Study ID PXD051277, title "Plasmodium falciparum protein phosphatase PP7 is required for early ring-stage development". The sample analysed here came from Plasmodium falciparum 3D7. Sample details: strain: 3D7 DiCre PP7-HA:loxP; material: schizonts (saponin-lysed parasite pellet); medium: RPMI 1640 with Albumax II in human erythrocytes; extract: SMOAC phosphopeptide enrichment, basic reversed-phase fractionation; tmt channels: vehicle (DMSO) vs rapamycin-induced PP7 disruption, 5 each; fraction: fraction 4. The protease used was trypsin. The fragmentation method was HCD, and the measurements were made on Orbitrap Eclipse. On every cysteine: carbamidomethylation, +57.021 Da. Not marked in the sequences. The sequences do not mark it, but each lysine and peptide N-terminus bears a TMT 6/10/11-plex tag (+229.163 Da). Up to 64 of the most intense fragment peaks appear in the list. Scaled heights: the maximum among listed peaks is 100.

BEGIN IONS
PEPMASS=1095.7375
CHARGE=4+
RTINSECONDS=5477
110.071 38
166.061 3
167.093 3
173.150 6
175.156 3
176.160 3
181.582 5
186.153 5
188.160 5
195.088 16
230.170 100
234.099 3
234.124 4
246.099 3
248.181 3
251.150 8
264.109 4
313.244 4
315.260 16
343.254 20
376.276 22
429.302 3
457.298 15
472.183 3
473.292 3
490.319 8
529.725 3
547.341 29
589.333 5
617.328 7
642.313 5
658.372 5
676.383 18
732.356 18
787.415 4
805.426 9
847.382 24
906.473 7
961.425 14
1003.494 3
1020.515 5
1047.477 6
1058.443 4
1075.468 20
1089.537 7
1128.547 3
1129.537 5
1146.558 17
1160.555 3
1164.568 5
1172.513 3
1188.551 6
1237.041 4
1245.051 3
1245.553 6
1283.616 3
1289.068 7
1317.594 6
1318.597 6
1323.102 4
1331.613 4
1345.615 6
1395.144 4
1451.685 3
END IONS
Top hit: INCDDNNLEGDS[Phospho]FNVANRNDSIVLHGS[Phospho]NTEEGNK [0.85] or INCDDNNLEGDSFNVANRNDS[Phospho]IVLHGS[Phospho]NTEEGNK [0.10]
Localization is not certain.
Modifications: phosphorylation on S12 and phosphorylation on S27
Elemental formula: C167[13C]8H279N51[15N]2O72P2S
Theoretical neutral mass: 4378.9205 Da
Mass error: +0.1 ppm
Explained intensity: 83%
Source protein: Uncharacterized protein (PF3D7_0609700, C6KSU4)
Position in protein: 1687-1720
Species: Plasmodium falciparum
Residues the ladder does not order: G10-S27
Ions assigned, assuming the first:
H immonium 110.07
internal HG-CO 167.09
internal HG 195.09
tag ion 230.17
internal LH 251.15
a1 315.26
b1 343.25
y1 376.28
a2 429.30
b2 457.30
y2-NH3 473.29
y2 490.32
y3 547.34
a3 589.33
b3 617.33
y10-H3PO4 2+ 642.31
y4-H2O 658.37
y4 676.38
b4 732.36
y5-H2O 787.42
y5 805.43
b5 847.38
y6 906.47
b6 961.43
y7-NH3 1003.49
y7 1020.52
a7 1047.48
b7-NH3 1058.44
b7 1075.47
y8-H3PO4 1089.54
y9-H3PO4 1146.56
a8 1160.56
b8 1188.55
b20-H3PO4 2+ 1245.05
b20-H3PO4 2+ M+1 1245.55
y10-H3PO4 1283.62
b9 1317.59
b9 M+1 1318.60